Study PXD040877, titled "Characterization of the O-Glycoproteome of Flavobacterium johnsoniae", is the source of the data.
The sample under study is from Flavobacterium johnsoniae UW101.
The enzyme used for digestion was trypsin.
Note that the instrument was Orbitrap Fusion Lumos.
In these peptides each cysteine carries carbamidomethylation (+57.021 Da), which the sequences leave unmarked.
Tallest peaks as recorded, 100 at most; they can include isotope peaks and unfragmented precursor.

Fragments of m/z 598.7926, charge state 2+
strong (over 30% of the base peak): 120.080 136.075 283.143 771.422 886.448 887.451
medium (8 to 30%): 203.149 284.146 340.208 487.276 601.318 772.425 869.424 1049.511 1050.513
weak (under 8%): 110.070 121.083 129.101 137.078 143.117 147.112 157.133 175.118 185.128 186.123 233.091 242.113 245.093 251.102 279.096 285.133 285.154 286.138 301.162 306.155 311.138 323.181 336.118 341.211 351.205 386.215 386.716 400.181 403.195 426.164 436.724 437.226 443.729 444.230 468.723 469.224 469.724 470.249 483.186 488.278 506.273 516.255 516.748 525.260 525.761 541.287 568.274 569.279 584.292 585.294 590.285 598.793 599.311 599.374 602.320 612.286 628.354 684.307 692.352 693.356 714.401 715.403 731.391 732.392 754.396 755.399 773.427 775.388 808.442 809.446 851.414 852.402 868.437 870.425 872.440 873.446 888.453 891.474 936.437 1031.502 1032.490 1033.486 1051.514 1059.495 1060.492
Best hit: FYDGLNFHR(me2)
Match confidence: 0.90
Mods: dimethylation on R9
Theoretical neutral mass: 1195.5774 Da
Precursor mass error: -5.7 ppm
Matched intensity: 90%
Protein: Peptidyl-prolyl cis-trans isomerase (Fjoh_2191, A5FHU6)
Position in protein: 51-59
Taxon: Flavobacterium johnsoniae
Observed mass: 1195.571 Da
Peak annotations:
* 203.149 = y1+
* 340.208 = y2+
* 487.276 = y3+
* 601.318 = y4+
* 301.162 = y4++
* 714.401 = y5+
* 771.422 = y6+
* 386.215 = y6++
* 886.448 = y7+
* 443.729 = y7++
* 1049.511 = y8+
* 525.260 = y8++
* 311.138 = b2+
* 426.164 = b3+
* 483.186 = b4+
* 186.123 = y1-NH3+
* 323.181 = y2-NH3+
* 470.249 = y3-NH3+
* 584.292 = y4-NH3+
* 754.396 = y6-NH3+
* 868.437 = y7-H2O+
* 869.424 = y7-NH3+
* 1031.502 = y8-H2O+
* 1032.490 = y8-NH3+
* 516.255 = y8-H2O++
* 516.748 = y8-NH3++
* 283.143 = a2+
* 590.285 = precursor-NH3++
* 598.793 = precursor++
* 251.102 = internal YD-CO
* 279.096 = internal YD
* 285.133 = internal FH
* 285.154 = internal GLN
* 286.138 = internal DGL
* 336.118 = internal YDG
* 400.181 = internal DGLN
* 110.070 = H immonium
* 120.080 = F immonium
* 136.075 = Y immonium
* 121.083 = F immonium isotope
* 137.078 = Y immonium isotope
* 284.146 = a2+ isotope
* 341.211 = y2+ isotope
* 386.716 = y6++ isotope
* 444.230 = y7++ isotope
* 488.278 = y3+ isotope
* 525.761 = y8++ isotope
* 585.294 = y4-NH3+ isotope
* 602.320 = y4+ isotope
* 715.403 = y5+ isotope
* 755.399 = y6-NH3+ isotope
* 772.425 = y6+ isotope
* 773.427 = y6+ 2nd isotope
* 870.425 = y7-NH3+ isotope
* 887.451 = y7+ isotope
* 888.453 = y7+ 2nd isotope
* 1033.486 = y8-NH3+ isotope
* 1050.513 = y8+ isotope
* 1051.514 = y8+ 2nd isotope